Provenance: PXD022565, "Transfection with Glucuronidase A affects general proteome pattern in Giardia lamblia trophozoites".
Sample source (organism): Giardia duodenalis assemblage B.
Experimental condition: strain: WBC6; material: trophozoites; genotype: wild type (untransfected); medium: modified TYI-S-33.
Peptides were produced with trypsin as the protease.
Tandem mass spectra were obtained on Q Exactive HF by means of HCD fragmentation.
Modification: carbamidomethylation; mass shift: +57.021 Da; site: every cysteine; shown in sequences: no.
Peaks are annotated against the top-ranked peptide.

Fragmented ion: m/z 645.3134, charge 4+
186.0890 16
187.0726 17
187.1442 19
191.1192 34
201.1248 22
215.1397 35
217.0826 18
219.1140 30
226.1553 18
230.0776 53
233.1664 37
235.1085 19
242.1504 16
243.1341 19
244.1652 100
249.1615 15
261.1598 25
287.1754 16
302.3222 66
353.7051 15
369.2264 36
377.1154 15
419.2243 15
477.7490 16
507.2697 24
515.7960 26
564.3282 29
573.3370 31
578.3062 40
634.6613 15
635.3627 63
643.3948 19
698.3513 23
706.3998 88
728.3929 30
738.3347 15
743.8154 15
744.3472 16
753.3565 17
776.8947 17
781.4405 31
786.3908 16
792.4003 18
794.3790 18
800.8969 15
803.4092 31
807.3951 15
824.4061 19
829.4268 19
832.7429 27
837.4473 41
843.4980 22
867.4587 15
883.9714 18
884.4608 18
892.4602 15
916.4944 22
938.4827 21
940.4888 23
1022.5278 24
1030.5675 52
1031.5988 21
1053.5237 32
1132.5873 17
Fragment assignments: 564.33 = y4+; 635.36 = y5+ +A; 706.40 = y6+ +A; 353.71 = y6++; 837.45 = y7+ +M; 419.22 = y7++; 938.48 = y8+ +T; 1053.52 = y9+ +D; 776.89 = y13++; 883.97 = y15++ +TI; 940.49 = y16++ +L; 807.40 = y20+++
Peptide: SADDM[Oxidation]YLTIKEEIDTMAANFRK, probability 0.50 or SADNM[Oxidation]YLTIKEEIDTMAANFRK picked at isotope +1, probability 0.40